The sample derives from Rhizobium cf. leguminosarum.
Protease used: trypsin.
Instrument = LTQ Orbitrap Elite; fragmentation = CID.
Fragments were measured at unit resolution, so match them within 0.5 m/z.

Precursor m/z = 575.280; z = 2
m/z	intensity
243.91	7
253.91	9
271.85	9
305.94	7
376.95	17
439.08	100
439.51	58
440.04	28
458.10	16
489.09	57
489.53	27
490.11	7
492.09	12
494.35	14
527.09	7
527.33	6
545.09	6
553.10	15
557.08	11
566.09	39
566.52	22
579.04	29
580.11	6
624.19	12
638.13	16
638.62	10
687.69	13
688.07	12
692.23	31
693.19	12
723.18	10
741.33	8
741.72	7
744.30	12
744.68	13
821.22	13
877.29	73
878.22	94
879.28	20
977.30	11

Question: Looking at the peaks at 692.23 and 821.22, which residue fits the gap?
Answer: The interval measures 128.99 and matches glutamate (E), residue mass 129.04.

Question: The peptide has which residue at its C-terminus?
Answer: Arginine [R].

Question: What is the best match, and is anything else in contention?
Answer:
1. ATVGEISDAMR, 0.99

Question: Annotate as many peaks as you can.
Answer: 243.91 (a3), 253.91 (b3-H2O), 305.94 (y2), 376.95 (y3), 439.51 (y8(2+)), 458.10 (b5), 489.09 (y9(2+)), 492.09 (y4), 553.10 (b6-H2O), 566.09 (parent-H2O(2+)), 579.04 (y5), 580.11 (y5 iso1), 692.23 (y6), 693.19 (y6 iso1), 821.22 (y7), 878.22 (y8), 879.28 (y8 iso1), 977.30 (y9)

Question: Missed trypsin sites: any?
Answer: No, none.

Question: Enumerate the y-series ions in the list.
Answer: y2, y3, y4, y5, y6, y7, y8 and y9.

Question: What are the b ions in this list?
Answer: b5.